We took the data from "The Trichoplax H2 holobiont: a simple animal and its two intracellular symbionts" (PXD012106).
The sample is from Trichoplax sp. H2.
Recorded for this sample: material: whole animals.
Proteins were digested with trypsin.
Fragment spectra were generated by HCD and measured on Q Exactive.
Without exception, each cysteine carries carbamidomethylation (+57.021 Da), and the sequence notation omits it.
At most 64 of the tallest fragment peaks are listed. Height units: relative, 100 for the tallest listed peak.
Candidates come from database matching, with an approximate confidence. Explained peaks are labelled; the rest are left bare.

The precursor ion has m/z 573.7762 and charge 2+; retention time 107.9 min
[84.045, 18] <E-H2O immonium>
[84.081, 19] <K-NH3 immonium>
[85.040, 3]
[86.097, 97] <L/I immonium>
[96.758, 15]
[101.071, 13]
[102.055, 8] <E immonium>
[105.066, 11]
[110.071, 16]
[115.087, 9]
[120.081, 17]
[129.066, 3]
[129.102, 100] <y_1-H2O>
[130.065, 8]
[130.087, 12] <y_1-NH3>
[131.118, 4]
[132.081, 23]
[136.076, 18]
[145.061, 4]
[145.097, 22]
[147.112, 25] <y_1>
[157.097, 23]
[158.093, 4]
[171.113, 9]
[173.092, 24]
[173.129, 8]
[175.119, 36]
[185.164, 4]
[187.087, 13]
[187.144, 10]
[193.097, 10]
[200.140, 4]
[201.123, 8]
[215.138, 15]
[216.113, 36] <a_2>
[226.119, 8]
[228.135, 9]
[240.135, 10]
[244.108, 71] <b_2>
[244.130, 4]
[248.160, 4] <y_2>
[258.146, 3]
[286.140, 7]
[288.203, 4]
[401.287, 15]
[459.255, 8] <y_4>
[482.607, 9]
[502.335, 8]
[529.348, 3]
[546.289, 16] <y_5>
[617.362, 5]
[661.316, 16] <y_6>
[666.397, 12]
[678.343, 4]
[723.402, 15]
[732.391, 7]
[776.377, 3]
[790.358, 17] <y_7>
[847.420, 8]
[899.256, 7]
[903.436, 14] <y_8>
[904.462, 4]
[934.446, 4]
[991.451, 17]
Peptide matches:
1. GWLEDSPNTK (99%)
PTMs: none
Elemental formula: C50H75N13O18
Calculated monoisotopic mass: 1145.5353 Da
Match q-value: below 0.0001
Probably co-isolated: GVGSDDDTLIR (2+, m/z 574.28): b_2 157.097, y_1 175.119, y_2 288.203, y_3 401.287, y_4 502.335, y_5 617.362, y_6 732.391, y_7 847.420, y_8 934.446